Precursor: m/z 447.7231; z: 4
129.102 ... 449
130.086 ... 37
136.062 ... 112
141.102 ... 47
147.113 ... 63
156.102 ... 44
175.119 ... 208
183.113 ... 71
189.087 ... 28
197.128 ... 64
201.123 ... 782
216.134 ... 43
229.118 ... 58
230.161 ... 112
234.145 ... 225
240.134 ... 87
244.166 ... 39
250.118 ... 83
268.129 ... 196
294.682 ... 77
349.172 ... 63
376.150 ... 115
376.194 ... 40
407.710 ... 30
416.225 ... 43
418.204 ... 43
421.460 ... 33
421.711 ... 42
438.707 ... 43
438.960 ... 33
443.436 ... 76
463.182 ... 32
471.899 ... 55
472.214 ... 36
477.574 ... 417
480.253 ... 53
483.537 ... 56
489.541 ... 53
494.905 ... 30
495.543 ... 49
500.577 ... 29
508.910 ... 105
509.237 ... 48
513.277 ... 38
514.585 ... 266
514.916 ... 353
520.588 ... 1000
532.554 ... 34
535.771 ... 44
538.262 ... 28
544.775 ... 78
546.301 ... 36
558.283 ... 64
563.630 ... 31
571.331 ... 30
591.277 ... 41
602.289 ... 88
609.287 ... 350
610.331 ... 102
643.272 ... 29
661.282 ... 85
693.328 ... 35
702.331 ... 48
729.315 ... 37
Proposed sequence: DLQARDEQNEEKRR via the M+1 peak
Match confidence: 65%
Other candidates: DLQ(deam)ARDEQNEEKRR (25%)
The 1 Da shift has two readings: isotope or deamidation.
Source protein: Myosin-11 (MYH11, P35749)
Identified fragments under the best match: 201.123 a2+ | 477.574 y11+++ | 175.119 y1+ | 230.161 y3++ | 602.289 y9++ | 544.775 y8++ | 294.682 y4++ | 229.118 b2+ | 480.253 y7++ | 535.771 y8-H2O++ | 416.225 y6++ | 472.214 internal ARDE | 571.331 y4-NH3+ | 407.710 y6-NH3++ | 538.262 b13+++

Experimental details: Species sampled: Homo sapiens. Experimental condition: clinical group: histologically normal; time: fetal; material: gut; extract: basic reversed-phase peptide fractionation; method: basic reversed-phase fractionation, LTQ Orbitrap Elite; fraction: 01. Proteins were subjected to digestion with trypsin. Fragmentation | HCD.